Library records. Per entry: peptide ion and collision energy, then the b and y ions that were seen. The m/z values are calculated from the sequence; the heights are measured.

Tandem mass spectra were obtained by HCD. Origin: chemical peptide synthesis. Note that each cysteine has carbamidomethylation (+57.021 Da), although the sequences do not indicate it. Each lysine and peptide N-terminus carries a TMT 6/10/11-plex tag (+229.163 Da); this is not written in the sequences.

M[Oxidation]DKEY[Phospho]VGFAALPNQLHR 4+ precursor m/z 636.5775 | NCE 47
[156.593]=1.0 (y2²⁺)
[175.119]=74.0 (y1)
[312.178]=28.0 (y2)
[334.185]=5.0 (y5²⁺)
[377.206]=4.0 (b1)
[382.712]=15.0 (y6²⁺)
[425.262]=33.0 (y3)
[489.770]=42.0 (b4²⁺)
[492.233]=8.0 (b2)
[553.320]=27.0 (y4)
[611.285]=34.0 (b5²⁺)
[660.819]=15.0 (b6²⁺)
[667.363]=41.0 (y5)
[689.330]=45.0 (b7²⁺)
[762.864]=16.0 (b8²⁺)
[764.416]=100.0 (y6)
[798.383]=7.0 (b9²⁺)
[877.500]=6.0 (y7)
[948.537]=5.0 (y8)
[1019.574]=2.0 (y9)

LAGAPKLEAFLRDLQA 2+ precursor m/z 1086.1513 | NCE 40
[343.254]=100.0 (b1)
[414.291]=62.0 (b2)
[471.313]=93.0 (b3)
[542.350]=55.0 (b4)
[602.326]=7.0 (y5)
[619.897]=21.0 (b8²⁺)
[655.416]=20.0 (b9²⁺)
[715.410]=6.0 (y6)
[728.950]=21.0 (b10²⁺)
[785.492]=8.0 (b11²⁺)
[815.480]=27.0 (y12²⁺)
[862.478]=16.0 (y7)
[879.509]=6.0 (y14²⁺)
[915.028]=5.0 (y15²⁺)
[921.056]=10.0 (b13²⁺)
[933.515]=44.0 (y8)
[977.598]=6.0 (b14²⁺)
[996.661]=8.0 (b6)
[1041.627]=6.0 (b15²⁺)
[1062.558]=11.0 (y9)
[1175.642]=7.0 (y10)
[1238.787]=5.0 (b8)
[1532.900]=6.0 (y11)
[1629.953]=21.0 (y12)
[1758.011]=10.0 (y14)
[1829.048]=8.0 (y15)

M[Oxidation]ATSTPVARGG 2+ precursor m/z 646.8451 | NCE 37
[377.206]=16.7 (b1)
[556.320]=41.7 (y6)
[580.818]=16.7 (b9²⁺)
[636.322]=8.3 (b4)
[657.368]=16.7 (y7)
[737.370]=33.3 (b5)
[744.400]=75.0 (y8)
[845.448]=50.0 (y9)
[916.485]=100.0 (y10)

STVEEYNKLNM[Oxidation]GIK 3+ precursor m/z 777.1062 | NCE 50
[317.202]=82.0 (b1)
[376.276]=97.0 (y1)
[418.250]=99.0 (b2)
[517.318]=58.0 (b3)
[546.381]=36.0 (y3)
[639.404]=4.0 (y7²⁺)
[646.361]=100.0 (b4)
[705.387]=10.0 (b8²⁺)
[761.930]=4.0 (b9²⁺)
[775.404]=89.0 (b5)
[818.951]=3.0 (b10²⁺)
[892.469]=4.0 (b11²⁺)
[938.467]=25.0 (b6)
[1052.510]=28.0 (b7)

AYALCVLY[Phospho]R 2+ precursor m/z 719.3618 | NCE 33
[175.119]=89.0 (y1)
[301.207]=100.0 (b1)
[418.149]=18.0 (y2)
[464.271]=58.0 (b2)
[531.233]=16.0 (y3)
[535.308]=57.0 (b3)
[630.301]=17.0 (y4)
[648.392]=53.0 (b4)
[790.332]=27.0 (y5)
[808.422]=61.0 (b5)
[903.416]=26.0 (y6)
[907.491]=58.0 (b6)
[974.453]=35.0 (y7)
[1020.575]=37.0 (b7)
[1137.516]=48.0 (y8)
[1263.605]=24.0 (b8)

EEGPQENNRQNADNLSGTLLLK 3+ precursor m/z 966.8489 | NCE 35
[359.213]=26.0 (b1)
[376.276]=60.0 (y1)
[488.255]=39.0 (b2)
[489.360]=40.0 (y2)
[545.277]=17.0 (b3)
[602.444]=30.0 (y3)
[642.312]=9.0 (b9²⁺)
[706.342]=5.0 (b10²⁺)
[715.528]=16.0 (y4)
[763.363]=8.0 (b11²⁺)
[770.388]=13.0 (b5)
[798.882]=6.0 (b12²⁺)
[816.576]=7.0 (y5)
[856.395]=100.0 (b13²⁺)
[873.597]=20.0 (y6)
[886.515]=4.0 (y14²⁺)
[899.431]=19.0 (b6)
[913.417]=22.0 (b14²⁺)
[960.629]=30.0 (y7)
[969.959]=12.0 (b15²⁺)
[1000.558]=11.0 (y16²⁺)
[1013.474]=16.0 (b7)
[1041.986]=8.0 (b17²⁺)
[1065.079]=4.0 (y17²⁺)
[1073.713]=7.0 (y8)
[1092.509]=21.0 (b18²⁺)
[1127.517]=11.0 (b8)
[1149.051]=19.0 (b19²⁺)
[1177.635]=9.0 (y19²⁺)
[1187.756]=40.0 (y9)
[1205.593]=17.0 (b20²⁺)
[1206.146]=42.0 (y20²⁺)
[1262.135]=13.0 (b21²⁺)
[1270.667]=13.0 (y21²⁺)
[1283.618]=3.0 (b9)
[1302.783]=7.0 (y10)
[1487.863]=2.0 (y12)